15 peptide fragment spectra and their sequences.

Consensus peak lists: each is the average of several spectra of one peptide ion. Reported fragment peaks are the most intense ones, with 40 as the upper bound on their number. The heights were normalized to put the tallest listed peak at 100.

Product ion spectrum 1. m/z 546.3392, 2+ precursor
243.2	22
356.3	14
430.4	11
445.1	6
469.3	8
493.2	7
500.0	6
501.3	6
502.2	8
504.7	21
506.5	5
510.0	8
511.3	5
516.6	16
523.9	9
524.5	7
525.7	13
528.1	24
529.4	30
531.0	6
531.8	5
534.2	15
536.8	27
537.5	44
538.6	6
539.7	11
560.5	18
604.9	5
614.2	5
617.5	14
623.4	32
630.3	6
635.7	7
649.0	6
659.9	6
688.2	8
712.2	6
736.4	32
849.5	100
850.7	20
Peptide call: LELLSYILK
How sure: 99%
Fragment annotation: b2 243.2 | b3 356.3 | b4 469.3 | p-H2O^2 537.5 | y5 623.4 | y6 736.4 | y7 849.5

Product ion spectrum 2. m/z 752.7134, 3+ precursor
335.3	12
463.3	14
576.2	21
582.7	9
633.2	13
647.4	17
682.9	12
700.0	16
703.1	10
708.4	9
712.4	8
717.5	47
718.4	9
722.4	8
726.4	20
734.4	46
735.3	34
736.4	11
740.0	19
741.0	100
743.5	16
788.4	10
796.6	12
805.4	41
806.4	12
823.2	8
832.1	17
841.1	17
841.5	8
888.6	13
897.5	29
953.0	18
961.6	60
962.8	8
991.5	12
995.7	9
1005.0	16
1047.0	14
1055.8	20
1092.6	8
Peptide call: LVEHQEVSNGATWASALQSTK
How sure: 99%
Fragment annotation: y3 335.3 | y4 463.3 | y5 576.2 | b11^2 or y11^2 582.7 | b12^2 or y18-H2O^3 633.2 | y6 647.4 | a6 708.4 | b13-H2O^2 717.5 | b13^2 726.4 | y7 734.4 | y8-NH3 788.4 | b15-H2O^2 796.6 | y8 805.4 | y8+i 806.4 | b16-H2O^2 832.1 | b16^2 841.1 | b17-H2O^2 888.6 | b17^2 897.5 | b18^2 961.6 | y9 991.5 | b19^2 1005.0 | b20-NH3^2 or b20-H2O^2 1047.0 | b20^2 1055.8 | y10 1092.6

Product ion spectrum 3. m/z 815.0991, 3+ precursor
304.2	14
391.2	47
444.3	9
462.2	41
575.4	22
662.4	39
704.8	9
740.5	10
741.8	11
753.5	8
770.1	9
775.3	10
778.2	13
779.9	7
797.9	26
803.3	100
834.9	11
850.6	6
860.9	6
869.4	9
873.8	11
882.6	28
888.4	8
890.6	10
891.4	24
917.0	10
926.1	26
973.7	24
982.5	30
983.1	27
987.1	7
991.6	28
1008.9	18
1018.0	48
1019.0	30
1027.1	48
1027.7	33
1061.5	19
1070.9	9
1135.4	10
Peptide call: QLHASLEDASSVGLFLLSLASER
How sure: 90%
Fragment annotation: y2 304.2 | y3 391.2 | y4-H2O 444.3 | y4 462.2 | y5 575.4 | y6 662.4 | b14^2 704.8 | y15^2 or y7 775.3 | b16^2 834.9 | b17-H2O^2 882.6 | y8 or y17-H2O^2 888.4 | b17^2 891.4 | b18-H2O^2 926.1 | b19^2 991.6 | b20-H2O^2 1018.0 | b20^2 1027.1 | b21^2 1070.9 | b22^2 1135.4

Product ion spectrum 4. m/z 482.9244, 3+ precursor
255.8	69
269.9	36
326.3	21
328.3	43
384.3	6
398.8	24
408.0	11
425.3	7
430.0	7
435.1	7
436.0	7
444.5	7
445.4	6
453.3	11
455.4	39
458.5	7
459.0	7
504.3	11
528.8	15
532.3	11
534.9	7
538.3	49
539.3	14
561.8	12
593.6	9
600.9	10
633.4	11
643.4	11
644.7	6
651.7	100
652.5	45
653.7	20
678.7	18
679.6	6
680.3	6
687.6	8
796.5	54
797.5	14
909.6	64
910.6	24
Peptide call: RGNPILYELEDK
How sure: 99%
Fragment annotation: b5^2 269.9 | b6^2 326.3 | b3 328.3 | y6^2 or b7-H2O^2 398.8 | b7^2 408.0 | b4 425.3 | y7^2 455.4 | y4 504.3 | b9^2 528.8 | b5 538.3 | b5+i 539.3 | b10^2 593.6 | y5 633.4 | y6 796.5 | y6+i 797.5 | y7 909.6 | y7+i 910.6

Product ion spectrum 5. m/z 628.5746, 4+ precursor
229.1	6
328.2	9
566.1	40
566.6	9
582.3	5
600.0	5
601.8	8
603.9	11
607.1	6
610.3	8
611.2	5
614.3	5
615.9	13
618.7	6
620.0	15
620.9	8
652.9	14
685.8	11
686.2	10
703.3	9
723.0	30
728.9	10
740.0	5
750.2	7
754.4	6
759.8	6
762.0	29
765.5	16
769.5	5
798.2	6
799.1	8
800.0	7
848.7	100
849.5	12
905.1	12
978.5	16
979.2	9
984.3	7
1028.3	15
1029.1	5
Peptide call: NNVEVFLPVDFVTADKFDKDAK
How sure: 90%
Fragment annotation: b2 229.1 | b3 328.2 | y15^3 566.1 | y16^3 603.9 | y11-H2O^2 610.3 | y17^3 652.9 | y18^3 685.8 | b6 703.3 | y19^3 or b13-H2O^2 728.9 | y13^2 750.2 | y20^3 762.0 | b20^3 765.5 | y15^2 848.7 | y16^2 905.1 | y17^2 978.5 | y18^2 1028.3

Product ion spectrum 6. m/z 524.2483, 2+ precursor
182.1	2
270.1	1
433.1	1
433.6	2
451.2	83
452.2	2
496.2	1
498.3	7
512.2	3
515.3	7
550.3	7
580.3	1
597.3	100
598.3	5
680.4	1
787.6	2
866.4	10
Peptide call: NHFVVPGDY
How sure: 90%
Fragment annotation: y1 182.1 | y4 451.2 | y4+i 452.2 | b4 498.3 | p-H2O^2 515.3 | y5 550.3 | b5-NH3 580.3 | b5 597.3 | b5+i 598.3 | b8 866.4

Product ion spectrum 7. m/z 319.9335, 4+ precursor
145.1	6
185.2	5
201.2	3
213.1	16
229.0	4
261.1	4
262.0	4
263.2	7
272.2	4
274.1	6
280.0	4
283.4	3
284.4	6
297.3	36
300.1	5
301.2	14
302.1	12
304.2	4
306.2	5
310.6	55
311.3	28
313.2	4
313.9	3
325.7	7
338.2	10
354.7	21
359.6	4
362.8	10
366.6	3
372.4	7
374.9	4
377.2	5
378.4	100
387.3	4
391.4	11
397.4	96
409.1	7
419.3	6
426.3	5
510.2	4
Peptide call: SGASHIISHLVR
How sure: 99%
Fragment annotation: b2 145.1 | y2 274.1 | y9^3 354.7 | y6^2 362.8 | y10^3 378.4 | y3 387.3 | y11^3 397.4

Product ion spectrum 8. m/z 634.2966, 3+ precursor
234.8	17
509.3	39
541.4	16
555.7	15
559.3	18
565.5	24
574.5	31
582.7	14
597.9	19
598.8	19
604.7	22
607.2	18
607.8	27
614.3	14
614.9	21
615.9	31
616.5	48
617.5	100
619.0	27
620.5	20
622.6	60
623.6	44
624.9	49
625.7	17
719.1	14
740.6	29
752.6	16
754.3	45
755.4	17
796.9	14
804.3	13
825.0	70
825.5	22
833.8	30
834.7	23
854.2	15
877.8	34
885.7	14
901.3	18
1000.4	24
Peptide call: SFYEQVFDTFQSQFK
How sure: 99%
Fragment annotation: y4 509.3 | b9^2 559.3 | y9^2 574.5 | y10-H2O^2 614.9 | b12^2 740.6 | y12^2 752.6 | b6 754.3 | b6+i 755.4 | b13^2 804.3 | y13^2 833.8 | b14^2 877.8 | b7 901.3 | y8 1000.4

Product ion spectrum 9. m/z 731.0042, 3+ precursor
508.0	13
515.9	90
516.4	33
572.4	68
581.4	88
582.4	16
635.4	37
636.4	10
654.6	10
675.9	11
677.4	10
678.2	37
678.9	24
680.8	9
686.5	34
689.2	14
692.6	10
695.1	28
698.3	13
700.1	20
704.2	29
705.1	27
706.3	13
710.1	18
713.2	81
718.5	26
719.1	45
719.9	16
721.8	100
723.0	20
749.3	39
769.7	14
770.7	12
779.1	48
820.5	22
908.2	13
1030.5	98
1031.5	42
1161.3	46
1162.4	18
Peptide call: M(ox)EHPIC(cam)M(ox)TEPLANPTYVR
How sure: 90%
Fragment annotation: y9^2 515.9 | b9-H2O^2 572.4 | b9^2 581.4 | y5 635.4 | y5+i 636.4 | b11-H2O^2 677.4 | b11^2 686.5 | y12^2 704.2 | b12^2 721.8 | y6 749.3 | b13^2 779.1 | y7 820.5 | y9 1030.5 | y9+i 1031.5 | b9 1161.3 | b9+i 1162.4

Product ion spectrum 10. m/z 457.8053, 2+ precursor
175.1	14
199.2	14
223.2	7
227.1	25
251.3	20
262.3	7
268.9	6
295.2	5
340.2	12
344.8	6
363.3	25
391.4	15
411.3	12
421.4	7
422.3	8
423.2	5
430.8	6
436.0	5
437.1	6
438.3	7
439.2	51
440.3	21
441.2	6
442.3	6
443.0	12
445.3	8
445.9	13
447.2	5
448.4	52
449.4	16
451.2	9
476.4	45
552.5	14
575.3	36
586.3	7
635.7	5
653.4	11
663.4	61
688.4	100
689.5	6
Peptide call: LLLVLTSR
How sure: 99%
Fragment annotation: y1 175.1 | a2 199.2 | b2 227.1 | b3 340.2 | y6^2 344.8 | y3 363.3 | a4 411.3 | b4-H2O 421.4 | b4 439.2 | b4+i 440.3 | p-H2O^2 448.4 | y4 476.4 | b5 552.5 | y5 575.3 | b6 653.4 | y6 688.4 | y6+i 689.5

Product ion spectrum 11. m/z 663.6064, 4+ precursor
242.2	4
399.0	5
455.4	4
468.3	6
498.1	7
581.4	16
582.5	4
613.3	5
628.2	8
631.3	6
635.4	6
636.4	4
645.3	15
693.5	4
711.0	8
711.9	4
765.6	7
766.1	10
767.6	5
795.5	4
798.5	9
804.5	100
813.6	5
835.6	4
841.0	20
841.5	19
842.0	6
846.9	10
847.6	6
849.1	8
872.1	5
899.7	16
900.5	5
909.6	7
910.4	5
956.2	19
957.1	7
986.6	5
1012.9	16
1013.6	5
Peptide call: IQDGDVILTYLHSSTVNDVLIHAK
How sure: 99%
Fragment annotation: b2 242.2 | y8^2 455.4 | y4 468.3 | y5 581.4 | y5+i 582.5 | b6 628.2 | y13^2 711.0 | y21^3 766.1 | y14^2 767.6 | y7 795.5 | y22-H2O^3 or y22-NH3^3 798.5 | y22^3 804.5 | y23^3 846.9 | y15^2 849.1 | b16^2 872.1 | y16^2 899.7 | y8 909.6 | y8+i 910.4 | y17^2 956.2 | b18^2 986.6 | y18^2 1012.9

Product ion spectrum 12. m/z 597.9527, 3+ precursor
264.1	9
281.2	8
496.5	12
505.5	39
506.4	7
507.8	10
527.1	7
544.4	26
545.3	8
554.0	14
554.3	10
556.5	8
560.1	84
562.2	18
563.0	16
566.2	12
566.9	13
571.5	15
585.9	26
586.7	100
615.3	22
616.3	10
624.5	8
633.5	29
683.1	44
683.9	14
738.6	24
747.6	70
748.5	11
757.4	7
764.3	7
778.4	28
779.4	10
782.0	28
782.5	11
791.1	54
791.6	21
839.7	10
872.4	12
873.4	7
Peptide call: NPSEVTKEEYASFYK
How sure: 99%
Fragment annotation: b3-H2O 281.2 | b9^2 507.8 | y4 544.4 | y4+i 545.3 | y14^3 560.1 | y5 615.3 | y5+i 616.3 | y10^2 633.5 | y11^2 683.1 | y12^2 747.6 | y6 778.4 | y6+i 779.4 | y13^2 791.1 | y14^2 839.7

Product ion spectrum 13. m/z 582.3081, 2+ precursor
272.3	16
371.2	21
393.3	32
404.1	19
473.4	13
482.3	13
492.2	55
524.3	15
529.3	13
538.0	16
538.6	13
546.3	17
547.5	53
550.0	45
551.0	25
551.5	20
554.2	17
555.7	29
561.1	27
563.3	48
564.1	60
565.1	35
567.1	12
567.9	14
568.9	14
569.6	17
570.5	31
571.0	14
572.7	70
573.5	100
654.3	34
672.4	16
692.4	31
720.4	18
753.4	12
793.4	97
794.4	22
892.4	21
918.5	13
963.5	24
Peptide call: SLAVTEAVM(ox)AR
How sure: 99%
Fragment annotation: b3 272.3 | b4 371.2 | y3 393.3 | y9-H2O^2 473.4 | y9^2 482.3 | y4 492.2 | y5-NH3 546.3 | y5 563.3 | p-H2O^2 573.5 | b7 672.4 | y6 692.4 | b8-H2O 753.4 | y7 793.4 | y7+i 794.4 | y8 892.4 | b9 918.5 | y9 963.5

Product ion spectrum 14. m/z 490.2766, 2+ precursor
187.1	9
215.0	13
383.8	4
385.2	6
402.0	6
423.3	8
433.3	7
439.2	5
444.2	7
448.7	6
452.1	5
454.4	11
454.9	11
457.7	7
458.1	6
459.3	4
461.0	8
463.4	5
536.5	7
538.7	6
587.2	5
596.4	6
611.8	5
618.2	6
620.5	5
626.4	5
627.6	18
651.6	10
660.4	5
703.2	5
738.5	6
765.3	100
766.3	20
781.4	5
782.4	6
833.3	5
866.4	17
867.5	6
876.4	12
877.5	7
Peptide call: LTNDLYIK
How sure: 99%
Fragment annotation: a2 187.1 | b2 215.0 | y3 423.3 | b4 444.2 | y4 536.5 | y5 651.6 | b6-NH3 703.2 | y6 765.3 | y6+i 766.3 | b7 833.3 | y7 866.4 | y7+i 867.5

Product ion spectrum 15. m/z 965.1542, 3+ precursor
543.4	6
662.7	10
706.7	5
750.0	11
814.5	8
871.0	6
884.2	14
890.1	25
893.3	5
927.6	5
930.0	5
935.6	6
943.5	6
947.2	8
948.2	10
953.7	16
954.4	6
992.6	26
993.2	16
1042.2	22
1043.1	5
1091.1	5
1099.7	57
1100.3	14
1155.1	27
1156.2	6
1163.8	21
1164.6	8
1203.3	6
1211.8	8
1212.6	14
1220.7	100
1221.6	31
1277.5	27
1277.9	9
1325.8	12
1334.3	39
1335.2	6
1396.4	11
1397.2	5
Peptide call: LLNLNQDVNELESSPQHASNFPIWK
How sure: 99%
Fragment annotation: y4 543.4 | y12^2 706.7 | y13^2 750.0 | y14^2 814.5 | y15^2 871.0 | y23^3 890.1 | y16^2 935.6 | y17^2 992.6 | y18^2 1042.2 | y9 or y19^2 1099.7 | y20^2 1163.8 | y21-H2O^2 1211.8 | y21^2 1220.7 | y22^2 1277.5 | y23^2 1334.3

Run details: Sample organism: Schizosaccharomyces pombe. The fragments were produced by CID. Fragments were measured at unit resolution, so match them within 0.5 m/z.